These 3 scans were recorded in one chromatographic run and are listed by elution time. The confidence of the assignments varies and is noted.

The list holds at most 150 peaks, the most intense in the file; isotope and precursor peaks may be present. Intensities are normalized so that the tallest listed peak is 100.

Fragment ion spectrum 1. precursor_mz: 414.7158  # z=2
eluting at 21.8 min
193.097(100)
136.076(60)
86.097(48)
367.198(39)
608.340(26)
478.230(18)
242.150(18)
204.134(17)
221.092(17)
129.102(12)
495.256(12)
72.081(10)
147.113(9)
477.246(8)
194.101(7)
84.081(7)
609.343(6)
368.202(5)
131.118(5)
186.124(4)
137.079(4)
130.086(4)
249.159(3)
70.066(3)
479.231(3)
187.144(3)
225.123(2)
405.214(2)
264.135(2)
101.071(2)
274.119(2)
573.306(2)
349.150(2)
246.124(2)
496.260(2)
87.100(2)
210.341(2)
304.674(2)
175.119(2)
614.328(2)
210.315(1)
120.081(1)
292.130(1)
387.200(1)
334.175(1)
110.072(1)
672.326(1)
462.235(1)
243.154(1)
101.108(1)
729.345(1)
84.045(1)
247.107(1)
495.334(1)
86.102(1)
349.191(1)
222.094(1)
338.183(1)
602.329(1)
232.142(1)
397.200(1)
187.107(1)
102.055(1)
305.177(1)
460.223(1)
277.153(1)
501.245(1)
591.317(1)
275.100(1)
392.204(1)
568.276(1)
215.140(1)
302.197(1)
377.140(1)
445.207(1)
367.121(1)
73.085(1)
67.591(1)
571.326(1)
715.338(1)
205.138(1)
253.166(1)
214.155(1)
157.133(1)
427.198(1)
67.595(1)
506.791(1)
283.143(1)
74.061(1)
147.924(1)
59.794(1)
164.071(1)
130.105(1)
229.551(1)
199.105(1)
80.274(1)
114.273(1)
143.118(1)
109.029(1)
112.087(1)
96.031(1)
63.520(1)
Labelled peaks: y1 +K = 147.11, y2 +G = 204.13, y3 +Y = 367.20, y4 +Q = 495.26, y5 +L = 608.34, y5^2 = 304.67, b2 +GY = 221.09, b3 +L = 334.18, b4 +Q = 462.24, y1-18 = 129.10, y1-17 = 130.09, y2-18 = 186.12, y2-17 = 187.11, y4-18 = 477.25, y4-17 = 478.23, y5-17 = 591.32, b4-17 = 445.21, a2 = 193.10, internal LQ-28 = 214.16, internal LQ = 242.15, internal YL-28 = 249.16, internal QY-28 = 264.14, internal YL = 277.15, internal QY = 292.13, internal QYG = 349.15, internal YLQ = 405.21, internal YLQY = 568.28, Imm-Q-17 = 84.05, Imm-K-17 = 84.08, Imm-L/I = 86.10, Imm-Q = 101.07, Imm-K = 101.11, Imm-Y = 136.08, Imm-L/I 13C = 87.10, y1-18 13C = 130.11, Imm-Y 13C = 137.08, a2 13C = 194.10, y2 13C = 205.14, b2 13C = 222.09, internal LQ 13C = 243.15, y5^2 13C = 305.18, y3 13C = 368.20, y4-17 13C = 479.23, y4 13C = 496.26, y5 13C = 609.34
Plausible peptides:
  GYLQYGK	moderate, 80%
  anything else	very low, 20%

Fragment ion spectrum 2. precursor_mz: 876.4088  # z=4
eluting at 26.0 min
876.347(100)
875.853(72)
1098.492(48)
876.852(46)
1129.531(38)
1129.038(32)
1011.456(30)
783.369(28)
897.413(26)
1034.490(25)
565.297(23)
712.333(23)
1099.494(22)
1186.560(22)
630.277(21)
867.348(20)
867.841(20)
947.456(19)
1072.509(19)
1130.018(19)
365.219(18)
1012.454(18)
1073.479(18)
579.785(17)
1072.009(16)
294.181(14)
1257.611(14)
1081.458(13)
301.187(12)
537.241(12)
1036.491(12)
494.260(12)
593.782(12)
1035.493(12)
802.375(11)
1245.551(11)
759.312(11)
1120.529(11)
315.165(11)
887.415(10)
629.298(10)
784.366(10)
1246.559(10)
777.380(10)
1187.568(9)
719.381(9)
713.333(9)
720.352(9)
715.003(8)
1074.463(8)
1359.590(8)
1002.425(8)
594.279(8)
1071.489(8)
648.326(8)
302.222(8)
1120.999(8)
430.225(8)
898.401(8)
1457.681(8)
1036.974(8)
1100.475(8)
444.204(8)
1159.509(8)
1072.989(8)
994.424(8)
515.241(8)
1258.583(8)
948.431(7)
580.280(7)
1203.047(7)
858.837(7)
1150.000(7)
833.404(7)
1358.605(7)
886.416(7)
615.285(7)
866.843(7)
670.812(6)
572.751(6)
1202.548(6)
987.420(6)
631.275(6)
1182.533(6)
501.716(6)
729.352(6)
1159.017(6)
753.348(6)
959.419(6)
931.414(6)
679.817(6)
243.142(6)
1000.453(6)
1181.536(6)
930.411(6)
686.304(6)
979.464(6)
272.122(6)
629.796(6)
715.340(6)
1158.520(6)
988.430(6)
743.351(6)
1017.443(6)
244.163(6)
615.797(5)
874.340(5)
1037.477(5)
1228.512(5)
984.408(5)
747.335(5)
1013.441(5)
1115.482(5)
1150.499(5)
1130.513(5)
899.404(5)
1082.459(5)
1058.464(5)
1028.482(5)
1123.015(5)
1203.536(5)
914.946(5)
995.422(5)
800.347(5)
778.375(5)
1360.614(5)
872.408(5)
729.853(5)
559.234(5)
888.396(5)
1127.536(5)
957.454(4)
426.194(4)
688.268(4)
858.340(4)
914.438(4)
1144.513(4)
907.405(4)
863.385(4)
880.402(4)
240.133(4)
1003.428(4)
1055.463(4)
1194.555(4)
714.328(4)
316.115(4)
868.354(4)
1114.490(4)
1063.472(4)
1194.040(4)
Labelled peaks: no ion series assigned
Plausible peptides: none found

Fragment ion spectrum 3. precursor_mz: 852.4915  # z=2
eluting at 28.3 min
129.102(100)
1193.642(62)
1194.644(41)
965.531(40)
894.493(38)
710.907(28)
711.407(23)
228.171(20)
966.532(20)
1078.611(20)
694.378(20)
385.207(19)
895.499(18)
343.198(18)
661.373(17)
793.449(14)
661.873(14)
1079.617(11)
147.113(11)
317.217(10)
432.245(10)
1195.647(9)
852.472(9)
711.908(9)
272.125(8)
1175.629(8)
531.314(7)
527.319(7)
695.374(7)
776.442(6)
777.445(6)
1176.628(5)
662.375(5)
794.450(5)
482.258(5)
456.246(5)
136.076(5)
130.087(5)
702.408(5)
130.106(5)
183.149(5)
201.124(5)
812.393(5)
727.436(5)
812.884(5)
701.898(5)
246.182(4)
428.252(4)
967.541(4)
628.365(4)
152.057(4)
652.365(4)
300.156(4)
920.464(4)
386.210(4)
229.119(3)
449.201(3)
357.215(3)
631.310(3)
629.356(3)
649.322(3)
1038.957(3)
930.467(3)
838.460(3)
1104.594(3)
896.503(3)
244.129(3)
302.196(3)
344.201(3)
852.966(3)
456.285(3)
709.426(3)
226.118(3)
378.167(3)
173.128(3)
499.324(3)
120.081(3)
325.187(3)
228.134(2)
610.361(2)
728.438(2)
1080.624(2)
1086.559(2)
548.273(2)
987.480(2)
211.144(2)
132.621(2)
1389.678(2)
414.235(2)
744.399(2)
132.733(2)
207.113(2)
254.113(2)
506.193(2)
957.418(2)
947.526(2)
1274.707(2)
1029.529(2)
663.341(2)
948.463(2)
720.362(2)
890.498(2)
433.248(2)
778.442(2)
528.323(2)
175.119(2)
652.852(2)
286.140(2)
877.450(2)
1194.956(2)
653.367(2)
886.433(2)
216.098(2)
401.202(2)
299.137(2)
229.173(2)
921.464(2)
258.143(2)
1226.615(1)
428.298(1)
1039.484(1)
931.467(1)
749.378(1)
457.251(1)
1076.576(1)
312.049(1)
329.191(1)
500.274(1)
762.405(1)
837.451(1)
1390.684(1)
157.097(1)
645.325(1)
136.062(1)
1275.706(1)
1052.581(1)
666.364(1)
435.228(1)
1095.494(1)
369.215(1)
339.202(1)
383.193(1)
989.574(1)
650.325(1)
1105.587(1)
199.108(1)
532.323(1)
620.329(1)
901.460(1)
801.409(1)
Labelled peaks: no ion series assigned
Plausible peptides: unassigned

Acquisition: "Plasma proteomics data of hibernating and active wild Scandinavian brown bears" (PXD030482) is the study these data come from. Sample: Ursus arctos arctos. Plasma proteomics of wild subadult Scandinavian brown bears sampled during hibernation (winter) and in the active state (summer). Paired winter and summer samples from the same bears allow identification of proteins linked to hibernation physiology. EDTA plasma denatured with deoxycholate, reduced, alkylated, 50K MWCO filtration, permeate trypsin digested, StageTip desalted; nanoLC (C18, 60 min gradient) Q Exactive HF, data-dependent top-20 HCD, positive mode. Sample conditions: material: blood plasma (EDTA); extract: 50K MWCO filter permeate. Protein cleavage by trypsin. Which instrument and fragmentation? Q Exactive HF and HCD.